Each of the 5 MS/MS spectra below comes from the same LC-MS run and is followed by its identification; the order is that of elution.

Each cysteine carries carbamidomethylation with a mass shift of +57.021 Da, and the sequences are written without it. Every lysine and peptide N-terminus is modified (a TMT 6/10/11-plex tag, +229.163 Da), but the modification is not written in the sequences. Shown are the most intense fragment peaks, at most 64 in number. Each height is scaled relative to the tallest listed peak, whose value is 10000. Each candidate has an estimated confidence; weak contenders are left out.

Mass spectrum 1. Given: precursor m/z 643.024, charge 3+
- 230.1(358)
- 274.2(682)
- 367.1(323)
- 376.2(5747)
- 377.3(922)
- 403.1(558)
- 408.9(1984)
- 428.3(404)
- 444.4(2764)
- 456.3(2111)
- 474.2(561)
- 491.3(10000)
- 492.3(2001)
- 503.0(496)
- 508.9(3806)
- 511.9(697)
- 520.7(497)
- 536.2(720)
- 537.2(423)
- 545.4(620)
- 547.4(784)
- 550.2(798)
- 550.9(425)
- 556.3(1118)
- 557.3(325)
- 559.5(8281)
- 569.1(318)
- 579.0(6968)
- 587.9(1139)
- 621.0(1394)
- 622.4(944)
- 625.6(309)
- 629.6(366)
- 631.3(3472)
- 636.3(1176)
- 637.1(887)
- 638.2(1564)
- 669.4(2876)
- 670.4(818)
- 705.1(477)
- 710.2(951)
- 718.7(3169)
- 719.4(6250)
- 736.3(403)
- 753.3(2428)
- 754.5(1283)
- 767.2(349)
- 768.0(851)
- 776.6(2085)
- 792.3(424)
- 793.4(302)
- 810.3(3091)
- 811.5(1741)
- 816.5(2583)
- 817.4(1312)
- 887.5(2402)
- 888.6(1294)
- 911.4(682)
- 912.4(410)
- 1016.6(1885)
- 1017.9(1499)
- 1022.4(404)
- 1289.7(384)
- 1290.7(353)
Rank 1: VVQIFAETGDFDK (confidence 0.99)
Calculated mass: 1926.0504 Da | Bond coverage: 11 of 12 | Protein match: Clathrin heavy chain (PAPYR_10260, A0ABQ8U846) | Neutral mass: 1926.050 Da
Explained peaks:
- 230.1(358) (?)
- 274.2(682) (?)
- 367.1(323) (?)
- 376.2(5747) (y1)
- 377.3(922) (y1 isotope)
- 403.1(558) (?)
- 408.9(1984) (b5 2+)
- 428.3(404) (b2)
- 444.4(2764) (b6 2+)
- 456.3(2111) (y6 2+)
- 474.2(561) (y2-NH3)
- 491.3(10000) (y2)
- 492.3(2001) (y2 isotope)
- 503.0(496) (?)
- 508.9(3806) (b7 2+)
- 511.9(697) (?)
- 520.7(497) (y7 2+)
- 536.2(720) (?)
- 537.2(423) (?)
- 545.4(620) (?)
- 547.4(784) (?)
- 550.2(798) (b8-H2O 2+)
- 550.9(425) (?)
- 556.3(1118) (b3)
- 557.3(325) (b3 isotope)
- 559.5(8281) (b8 2+)
- 569.1(318) (?)
- 579.0(6968) (b9-H2O 2+)
- 587.9(1139) (b9 2+)
- 621.0(1394) (y9-H2O 2+)
- 622.4(944) (?)
- 625.6(309) (?)
- 629.6(366) (y9 2+)
- 631.3(3472) (?)
- 636.3(1176) (b10-H2O 2+)
- 637.1(887) (?)
- 638.2(1564) (y3)
- 669.4(2876) (b4)
- 670.4(818) (b4 isotope)
- 705.1(477) (?)
- 710.2(951) (?)
- 718.7(3169) (b11 2+)
- 719.4(6250) (?)
- 736.3(403) (y4-NH3)
- 753.3(2428) (y4)
- 754.5(1283) (y4 isotope)
- 767.2(349) (?)
- 768.0(851) (?)
- 776.6(2085) (b12 2+)
- 792.3(424) (y5-H2O)
- 793.4(302) (?)
- 810.3(3091) (y5)
- 811.5(1741) (y5 isotope)
- 816.5(2583) (b5)
- 817.4(1312) (b5 isotope)
- 887.5(2402) (b6)
- 888.6(1294) (b6 isotope)
- 911.4(682) (y6)
- 912.4(410) (y6 isotope)
- 1016.6(1885) (b7)
- 1017.9(1499) (?)
- 1022.4(404) (y7-H2O)
- 1289.7(384) (b10)
- 1290.7(353) (b10 isotope)

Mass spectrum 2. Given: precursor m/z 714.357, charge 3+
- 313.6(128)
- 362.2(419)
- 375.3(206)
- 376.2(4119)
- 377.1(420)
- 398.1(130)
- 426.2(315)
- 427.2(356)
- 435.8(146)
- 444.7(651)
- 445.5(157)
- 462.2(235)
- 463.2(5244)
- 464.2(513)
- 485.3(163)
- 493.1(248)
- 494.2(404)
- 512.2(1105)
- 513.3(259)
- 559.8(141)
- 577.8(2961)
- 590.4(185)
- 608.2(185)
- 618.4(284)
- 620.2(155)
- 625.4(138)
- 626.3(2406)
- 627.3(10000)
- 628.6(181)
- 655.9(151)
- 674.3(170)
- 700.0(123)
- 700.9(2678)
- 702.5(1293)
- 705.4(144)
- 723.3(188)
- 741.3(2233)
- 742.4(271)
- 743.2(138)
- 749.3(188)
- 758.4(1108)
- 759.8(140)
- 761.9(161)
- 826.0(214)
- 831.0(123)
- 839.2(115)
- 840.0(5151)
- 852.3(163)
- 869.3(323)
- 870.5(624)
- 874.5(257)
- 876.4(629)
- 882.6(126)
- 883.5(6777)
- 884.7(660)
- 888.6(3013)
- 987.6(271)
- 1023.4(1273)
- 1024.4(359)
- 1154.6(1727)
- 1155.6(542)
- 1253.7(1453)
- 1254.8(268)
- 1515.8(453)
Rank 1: LDSESDFMVFDYSK (confidence 0.99)
Calculated mass: 2140.0440 Da | Bond coverage: 8 of 13 | Protein match: Glucose-6-phosphate isomerase (GPI, A0SNW8) | Neutral mass: 2140.049 Da
Explained peaks:
- 313.6(128) (?)
- 362.2(419) (?)
- 375.3(206) (?)
- 376.2(4119) (y1)
- 377.1(420) (y1 isotope)
- 398.1(130) (?)
- 426.2(315) (?)
- 427.2(356) (?)
- 435.8(146) (?)
- 444.7(651) (y5 2+)
- 445.5(157) (?)
- 462.2(235) (?)
- 463.2(5244) (y2)
- 464.2(513) (y2 isotope)
- 485.3(163) (?)
- 493.1(248) (?)
- 494.2(404) (y6 2+)
- 512.2(1105) (b7 2+)
- 513.3(259) (?)
- 559.8(141) (?)
- 577.8(2961) (b8 2+)
- 590.4(185) (?)
- 608.2(185) (?)
- 618.4(284) (b9-H2O 2+)
- 620.2(155) (?)
- 625.4(138) (?)
- 626.3(2406) (y3)
- 627.3(10000) (b9 2+)
- 628.6(181) (?)
- 655.9(151) (?)
- 674.3(170) (?)
- 700.0(123) (?)
- 700.9(2678) (b10 2+)
- 702.5(1293) (?)
- 705.4(144) (?)
- 723.3(188) (?)
- 741.3(2233) (y4)
- 742.4(271) (y4 isotope)
- 743.2(138) (?)
- 749.3(188) (?)
- 758.4(1108) (b11 2+)
- 759.8(140) (?)
- 761.9(161) (?)
- 826.0(214) (?)
- 831.0(123) (?)
- 839.2(115) (?)
- 840.0(5151) (b12 2+)
- 852.3(163) (?)
- 869.3(323) (?)
- 870.5(624) (y5-H2O)
- 874.5(257) (b13-H2O 2+)
- 876.4(629) (b6)
- 882.6(126) (?)
- 883.5(6777) (b13 2+)
- 884.7(660) (?)
- 888.6(3013) (y5)
- 987.6(271) (y6)
- 1023.4(1273) (b7)
- 1024.4(359) (b7 isotope)
- 1154.6(1727) (b8)
- 1155.6(542) (b8 isotope)
- 1253.7(1453) (b9)
- 1254.8(268) (b9 isotope)
- 1515.8(453) (b11)

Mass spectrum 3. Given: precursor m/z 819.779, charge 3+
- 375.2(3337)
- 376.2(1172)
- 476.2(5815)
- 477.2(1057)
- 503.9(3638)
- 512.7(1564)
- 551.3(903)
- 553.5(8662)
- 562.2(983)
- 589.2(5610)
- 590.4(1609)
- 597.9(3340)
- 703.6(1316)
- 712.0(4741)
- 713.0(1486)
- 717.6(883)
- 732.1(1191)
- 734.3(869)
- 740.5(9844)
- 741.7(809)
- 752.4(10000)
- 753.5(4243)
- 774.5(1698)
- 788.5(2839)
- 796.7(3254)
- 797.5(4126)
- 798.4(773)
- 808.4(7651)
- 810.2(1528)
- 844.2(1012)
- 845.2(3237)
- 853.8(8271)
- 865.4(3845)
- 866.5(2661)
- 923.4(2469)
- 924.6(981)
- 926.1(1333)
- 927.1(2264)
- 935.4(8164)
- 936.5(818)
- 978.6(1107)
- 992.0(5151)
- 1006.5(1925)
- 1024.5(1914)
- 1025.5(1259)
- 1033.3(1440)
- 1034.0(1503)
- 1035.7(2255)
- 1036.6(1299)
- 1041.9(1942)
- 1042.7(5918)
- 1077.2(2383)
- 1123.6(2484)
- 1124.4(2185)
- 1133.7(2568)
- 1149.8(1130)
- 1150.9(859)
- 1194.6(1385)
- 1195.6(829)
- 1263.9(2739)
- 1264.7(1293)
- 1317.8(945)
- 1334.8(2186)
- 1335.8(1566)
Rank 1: SYASDGLTVANNGLLYLTSLR (confidence 0.99)
Calculated mass: 2456.3114 Da | Bond coverage: 14 of 20 | Neutral mass: 2456.315 Da
Explained peaks:
- 375.2(3337) (y3)
- 376.2(1172) (y3 isotope)
- 476.2(5815) (y4)
- 477.2(1057) (y4 isotope)
- 503.9(3638) (?)
- 512.7(1564) (?)
- 551.3(903) (b3)
- 553.5(8662) (?)
- 562.2(983) (?)
- 589.2(5610) (y5)
- 590.4(1609) (y5 isotope)
- 597.9(3340) (b10 2+)
- 703.6(1316) (?)
- 712.0(4741) (b12 2+)
- 713.0(1486) (?)
- 717.6(883) (y13 2+)
- 732.1(1191) (?)
- 734.3(869) (?)
- 740.5(9844) (b13 2+)
- 741.7(809) (?)
- 752.4(10000) (y6)
- 753.5(4243) (y6 isotope)
- 774.5(1698) (?)
- 788.5(2839) (?)
- 796.7(3254) (b14 2+)
- 797.5(4126) (?)
- 798.4(773) (?)
- 808.4(7651) (?)
- 810.2(1528) (b6)
- 844.2(1012) (?)
- 845.2(3237) (?)
- 853.8(8271) (b15 2+)
- 865.4(3845) (y7)
- 866.5(2661) (y7 isotope)
- 923.4(2469) (b7)
- 924.6(981) (b7 isotope)
- 926.1(1333) (b16-H2O 2+)
- 927.1(2264) (?)
- 935.4(8164) (b16 2+)
- 936.5(818) (?)
- 978.6(1107) (y8)
- 992.0(5151) (b17 2+)
- 1006.5(1925) (b8-H2O)
- 1024.5(1914) (b8)
- 1025.5(1259) (b8 isotope)
- 1033.3(1440) (?)
- 1034.0(1503) (?)
- 1035.7(2255) (y9)
- 1036.6(1299) (y9 isotope)
- 1041.9(1942) (b18 2+)
- 1042.7(5918) (?)
- 1077.2(2383) (?)
- 1123.6(2484) (b9)
- 1124.4(2185) (b9 isotope)
- 1133.7(2568) (?)
- 1149.8(1130) (y10)
- 1150.9(859) (y10 isotope)
- 1194.6(1385) (b10)
- 1195.6(829) (b10 isotope)
- 1263.9(2739) (y11)
- 1264.7(1293) (y11 isotope)
- 1317.8(945) (?)
- 1334.8(2186) (y12)
- 1335.8(1566) (y12 isotope)

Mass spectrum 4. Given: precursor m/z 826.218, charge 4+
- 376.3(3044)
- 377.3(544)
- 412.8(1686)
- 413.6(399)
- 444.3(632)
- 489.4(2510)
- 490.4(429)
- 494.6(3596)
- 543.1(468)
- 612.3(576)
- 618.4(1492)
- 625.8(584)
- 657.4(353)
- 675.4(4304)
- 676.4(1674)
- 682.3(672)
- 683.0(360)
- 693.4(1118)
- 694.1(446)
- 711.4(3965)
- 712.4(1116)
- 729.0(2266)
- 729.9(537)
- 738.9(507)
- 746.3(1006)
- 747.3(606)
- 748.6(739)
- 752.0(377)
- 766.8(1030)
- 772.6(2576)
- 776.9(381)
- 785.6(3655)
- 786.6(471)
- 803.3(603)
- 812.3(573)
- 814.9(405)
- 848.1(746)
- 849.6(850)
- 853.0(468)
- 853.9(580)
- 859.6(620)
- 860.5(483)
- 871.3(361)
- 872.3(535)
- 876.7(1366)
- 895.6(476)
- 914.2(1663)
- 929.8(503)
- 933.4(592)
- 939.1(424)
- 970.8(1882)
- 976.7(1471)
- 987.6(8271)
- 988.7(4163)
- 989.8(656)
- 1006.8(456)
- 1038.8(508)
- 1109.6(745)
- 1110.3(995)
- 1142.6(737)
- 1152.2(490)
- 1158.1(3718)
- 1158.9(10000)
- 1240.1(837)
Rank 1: TLPAVLYPPINSQAYTAVNEALAGELK (confidence 0.90)
Calculated mass: 3300.8375 Da | Bond coverage: 12 of 26 | Protein match: Alpha-1,3/1,6-mannosyltransferase ALG2 (PAPYR_3343, A0ABQ8UMC4) | Neutral mass: 3300.843 Da
Explained peaks:
- 376.3(3044) (y1)
- 377.3(544) (y1 isotope)
- 412.8(1686) (b6 2+)
- 413.6(399) (?)
- 444.3(632) (b2)
- 489.4(2510) (y2)
- 490.4(429) (y2 isotope)
- 494.6(3596) (?)
- 543.1(468) (?)
- 612.3(576) (?)
- 618.4(1492) (y3)
- 625.8(584) (?)
- 657.4(353) (y4-H2O)
- 675.4(4304) (y4)
- 676.4(1674) (y4 isotope)
- 682.3(672) (?)
- 683.0(360) (?)
- 693.4(1118) (b5-H2O)
- 694.1(446) (?)
- 711.4(3965) (b5)
- 712.4(1116) (b5 isotope)
- 729.0(2266) (?)
- 729.9(537) (?)
- 738.9(507) (?)
- 746.3(1006) (y5)
- 747.3(606) (y5 isotope)
- 748.6(739) (?)
- 752.0(377) (?)
- 766.8(1030) (?)
- 772.6(2576) (?)
- 776.9(381) (?)
- 785.6(3655) (?)
- 786.6(471) (?)
- 803.3(603) (?)
- 812.3(573) (?)
- 814.9(405) (?)
- 848.1(746) (b14 2+)
- 849.6(850) (?)
- 853.0(468) (?)
- 853.9(580) (?)
- 859.6(620) (y6)
- 860.5(483) (?)
- 871.3(361) (?)
- 872.3(535) (?)
- 876.7(1366) (?)
- 895.6(476) (?)
- 914.2(1663) (?)
- 929.8(503) (?)
- 933.4(592) (?)
- 939.1(424) (?)
- 970.8(1882) (?)
- 976.7(1471) (?)
- 987.6(8271) (b7)
- 988.7(4163) (b7 isotope)
- 989.8(656) (?)
- 1006.8(456) (?)
- 1038.8(508) (?)
- 1109.6(745) (y19 2+)
- 1110.3(995) (?)
- 1142.6(737) (?)
- 1152.2(490) (?)
- 1158.1(3718) (y20 2+)
- 1158.9(10000) (?)
- 1240.1(837) (y21 2+)

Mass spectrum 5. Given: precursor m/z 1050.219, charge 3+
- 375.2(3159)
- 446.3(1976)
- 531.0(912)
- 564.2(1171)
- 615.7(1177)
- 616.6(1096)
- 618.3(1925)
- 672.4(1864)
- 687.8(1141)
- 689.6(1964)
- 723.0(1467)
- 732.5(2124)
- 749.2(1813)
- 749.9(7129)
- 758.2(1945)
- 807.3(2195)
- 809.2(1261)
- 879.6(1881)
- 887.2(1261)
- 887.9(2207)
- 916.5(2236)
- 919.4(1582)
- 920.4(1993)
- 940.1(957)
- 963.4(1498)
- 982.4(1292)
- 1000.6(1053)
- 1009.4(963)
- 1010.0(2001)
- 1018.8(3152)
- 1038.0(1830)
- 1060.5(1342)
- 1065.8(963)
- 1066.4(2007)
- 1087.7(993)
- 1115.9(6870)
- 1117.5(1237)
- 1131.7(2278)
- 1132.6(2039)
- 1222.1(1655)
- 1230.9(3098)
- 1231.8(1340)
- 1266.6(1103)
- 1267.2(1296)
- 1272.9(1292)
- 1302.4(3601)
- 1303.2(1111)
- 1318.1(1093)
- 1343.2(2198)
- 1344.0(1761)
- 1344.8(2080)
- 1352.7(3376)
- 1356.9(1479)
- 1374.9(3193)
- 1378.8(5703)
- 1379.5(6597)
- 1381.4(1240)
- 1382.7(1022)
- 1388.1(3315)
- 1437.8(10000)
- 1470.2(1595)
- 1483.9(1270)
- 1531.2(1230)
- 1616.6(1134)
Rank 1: LADMAAEEGLLTATSAGWLVTEAATAVTR (confidence 0.99)
Calculated mass: 3147.6325 Da | Bond coverage: 11 of 28 | Protein match: Narbonolide/10-deoxymethynolide synthase PikA1 (PAPYR_8948, A0ABQ8U9J5) | Neutral mass: 3147.635 Da
Explained peaks:
- 375.2(3159) (y3)
- 446.3(1976) (y4)
- 531.0(912) (?)
- 564.2(1171) (?)
- 615.7(1177) (?)
- 616.6(1096) (?)
- 618.3(1925) (y6)
- 672.4(1864) (y7-NH3 or b11 2+)
- 687.8(1141) (?)
- 689.6(1964) (y7)
- 723.0(1467) (?)
- 732.5(2124) (?)
- 749.2(1813) (?)
- 749.9(7129) (?)
- 758.2(1945) (?)
- 807.3(2195) (?)
- 809.2(1261) (?)
- 879.6(1881) (?)
- 887.2(1261) (?)
- 887.9(2207) (b16 2+)
- 916.5(2236) (b17 2+)
- 919.4(1582) (y9)
- 920.4(1993) (?)
- 940.1(957) (?)
- 963.4(1498) (?)
- 982.4(1292) (?)
- 1000.6(1053) (y10-H2O or b18-H2O 2+)
- 1009.4(963) (?)
- 1010.0(2001) (b18 2+)
- 1018.8(3152) (y10)
- 1038.0(1830) (?)
- 1060.5(1342) (b8)
- 1065.8(963) (?)
- 1066.4(2007) (b19 2+)
- 1087.7(993) (?)
- 1115.9(6870) (b20 2+)
- 1117.5(1237) (b9)
- 1131.7(2278) (y11)
- 1132.6(2039) (y11 isotope)
- 1222.1(1655) (?)
- 1230.9(3098) (b22 2+ or b10)
- 1231.8(1340) (?)
- 1266.6(1103) (b23 2+)
- 1267.2(1296) (?)
- 1272.9(1292) (?)
- 1302.4(3601) (?)
- 1303.2(1111) (?)
- 1318.1(1093) (y12)
- 1343.2(2198) (b25-H2O 2+)
- 1344.0(1761) (?)
- 1344.8(2080) (?)
- 1352.7(3376) (?)
- 1356.9(1479) (y13-H2O)
- 1374.9(3193) (y13)
- 1378.8(5703) (b26-H2O 2+)
- 1379.5(6597) (?)
- 1381.4(1240) (?)
- 1382.7(1022) (?)
- 1388.1(3315) (b26 2+)
- 1437.8(10000) (?)
- 1470.2(1595) (?)
- 1483.9(1270) (?)
- 1531.2(1230) (?)
- 1616.6(1134) (?)

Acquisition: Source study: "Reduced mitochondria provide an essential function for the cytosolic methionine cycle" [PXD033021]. The sample originates from Paratrimastix pyriformis. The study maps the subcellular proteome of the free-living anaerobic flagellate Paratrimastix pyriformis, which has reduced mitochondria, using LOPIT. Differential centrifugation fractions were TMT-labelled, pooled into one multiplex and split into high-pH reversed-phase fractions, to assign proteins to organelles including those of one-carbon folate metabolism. Sample details: material: cells; tmt channels: differential centrifugation subcellular fractions (LOPIT). Peptides were generated by digestion with trypsin. The measurements used Orbitrap Fusion as the mass spectrometer and CID for fragmentation. Fragment masses are of low resolution, good to about 0.5 m/z.